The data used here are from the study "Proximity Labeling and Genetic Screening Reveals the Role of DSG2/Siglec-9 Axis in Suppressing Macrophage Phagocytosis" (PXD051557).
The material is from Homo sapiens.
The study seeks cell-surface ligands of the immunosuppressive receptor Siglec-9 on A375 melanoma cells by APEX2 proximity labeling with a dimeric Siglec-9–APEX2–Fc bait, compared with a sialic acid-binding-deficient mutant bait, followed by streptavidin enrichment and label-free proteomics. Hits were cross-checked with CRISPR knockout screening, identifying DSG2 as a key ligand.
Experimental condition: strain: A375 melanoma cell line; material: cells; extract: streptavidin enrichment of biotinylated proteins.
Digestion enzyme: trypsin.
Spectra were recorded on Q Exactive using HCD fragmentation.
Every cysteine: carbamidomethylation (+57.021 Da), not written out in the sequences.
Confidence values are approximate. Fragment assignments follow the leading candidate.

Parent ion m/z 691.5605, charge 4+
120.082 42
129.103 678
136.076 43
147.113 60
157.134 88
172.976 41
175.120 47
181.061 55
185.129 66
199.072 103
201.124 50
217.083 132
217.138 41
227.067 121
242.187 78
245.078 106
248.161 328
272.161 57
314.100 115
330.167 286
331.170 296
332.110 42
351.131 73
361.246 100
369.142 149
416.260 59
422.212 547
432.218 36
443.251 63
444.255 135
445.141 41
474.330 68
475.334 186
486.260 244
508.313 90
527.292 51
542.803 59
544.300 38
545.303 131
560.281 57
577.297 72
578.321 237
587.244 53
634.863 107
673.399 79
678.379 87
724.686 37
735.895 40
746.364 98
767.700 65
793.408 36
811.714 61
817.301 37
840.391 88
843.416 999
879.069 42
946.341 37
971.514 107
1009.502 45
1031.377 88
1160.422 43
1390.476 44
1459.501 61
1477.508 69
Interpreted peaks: 843.416 [y7] | 422.212 [y7²⁺] | 486.260 [y8²⁺] | 578.321 [y10²⁺] | 217.083 [a2] | 227.067 [b2-H2O] | 314.100 [b3-H2O] | 971.514 [y8] | 634.863 [y11²⁺] | 245.078 [b2] | 746.364 [y6] | 1031.377 [b9-H2O] | 157.134 [int. LA-CO] | 840.391 [y22³⁺] | 678.379 [y12²⁺] | 242.187 [int. IK] | 1477.508 [b13-H2O] | 185.129 [int. LA] | 767.700 [y20³⁺] | 542.803 [y9²⁺] | 272.161 [int. SLA] | 201.124 [int. SL] | 175.120 [y1] | 1390.476 [b12-H2O] | 1160.422 [b10-H2O] | 332.110 [b3] | 445.141 [b4-H2O] | 735.895 [y13²⁺] | 724.686 [y19³⁺] | 793.408 [y14²⁺]
Proposed peptide: EDSMEDRGEEDDSLAIKPPQQMSR 99%
Elemental formula: C110H179N33O46S2; Matched intensity: 52%; Cleavages seen: 14 of 23; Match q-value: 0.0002; Residues whose order the peaks leave open: E1-D2, D6-E10, P19-S23